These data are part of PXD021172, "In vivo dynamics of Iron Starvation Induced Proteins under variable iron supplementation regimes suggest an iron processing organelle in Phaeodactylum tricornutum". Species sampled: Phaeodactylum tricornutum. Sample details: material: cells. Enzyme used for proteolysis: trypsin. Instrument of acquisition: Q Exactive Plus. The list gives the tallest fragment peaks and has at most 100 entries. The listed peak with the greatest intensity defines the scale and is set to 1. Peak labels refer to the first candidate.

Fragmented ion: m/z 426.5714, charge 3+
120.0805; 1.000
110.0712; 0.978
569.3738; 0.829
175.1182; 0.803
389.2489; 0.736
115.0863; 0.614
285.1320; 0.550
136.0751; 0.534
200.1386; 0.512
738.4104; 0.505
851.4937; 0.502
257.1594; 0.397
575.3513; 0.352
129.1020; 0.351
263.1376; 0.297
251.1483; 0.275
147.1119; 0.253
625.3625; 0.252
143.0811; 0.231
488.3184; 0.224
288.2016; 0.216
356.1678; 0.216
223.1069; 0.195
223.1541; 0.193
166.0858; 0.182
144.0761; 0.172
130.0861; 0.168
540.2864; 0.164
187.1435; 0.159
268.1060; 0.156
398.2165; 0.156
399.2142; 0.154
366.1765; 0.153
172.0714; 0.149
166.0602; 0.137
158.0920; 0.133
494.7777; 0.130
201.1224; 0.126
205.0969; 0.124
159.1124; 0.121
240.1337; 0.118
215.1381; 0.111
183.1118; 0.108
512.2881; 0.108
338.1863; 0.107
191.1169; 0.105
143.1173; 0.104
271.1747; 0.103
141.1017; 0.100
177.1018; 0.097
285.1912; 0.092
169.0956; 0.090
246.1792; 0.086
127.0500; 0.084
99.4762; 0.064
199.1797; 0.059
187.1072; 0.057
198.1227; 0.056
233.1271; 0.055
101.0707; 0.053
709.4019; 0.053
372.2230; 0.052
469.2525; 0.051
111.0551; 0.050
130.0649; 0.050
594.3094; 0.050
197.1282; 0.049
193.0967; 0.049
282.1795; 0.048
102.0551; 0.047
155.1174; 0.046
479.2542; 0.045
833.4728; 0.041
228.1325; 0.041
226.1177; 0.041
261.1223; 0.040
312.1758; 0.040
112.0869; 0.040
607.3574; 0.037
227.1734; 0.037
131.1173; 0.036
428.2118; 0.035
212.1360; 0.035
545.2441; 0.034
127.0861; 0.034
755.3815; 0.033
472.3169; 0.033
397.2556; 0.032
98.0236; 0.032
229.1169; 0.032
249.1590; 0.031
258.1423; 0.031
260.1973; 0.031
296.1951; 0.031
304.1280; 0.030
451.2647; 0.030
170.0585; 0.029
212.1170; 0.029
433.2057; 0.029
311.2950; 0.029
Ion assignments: 110.07 = Imm-H, 112.09 = Imm-R-NH3, 115.09 = a2, 120.08 = Imm-F, 136.08 = Imm-Y, 143.08 = b2, 158.09 = y1-NH3, 159.11 = int SV-CO, 169.10 = int SV-H2O, 175.12 = y1, 183.11 = int VT-H2O, 187.11 = int SV, 187.14 = int TL-CO, 197.13 = int TL-H2O, 201.12 = int VT, 215.14 = int TL, 223.15 = int HL-CO, 251.15 = int HL, 271.17 = y2-NH3, 285.13 = int FH, 288.20 = y2, 356.17 = int AFH, 372.22 = y3-NH3, 389.25 = y3, 398.22 = int FHL, 469.25 = int AFHL, 488.32 = y4, 494.78 = y8++, 540.29 = b5, 575.35 = y5, 738.41 = y6, 851.49 = y7
Sequence: AAFHLYSVTLR [99%]
Mods: none
Calculated mass: 1276.6928 Da
Precursor error: -0.3 ppm
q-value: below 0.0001
Protein match: N-acetyltransferase domain-containing protein (PTTT1_LOCUS720, A0A8J9RYB3)
Residues: 90-100
Taxon: Phaeodactylum tricornutum
Precursor neutral mass: 1276.692 Da
Residues whose order the peaks leave open: none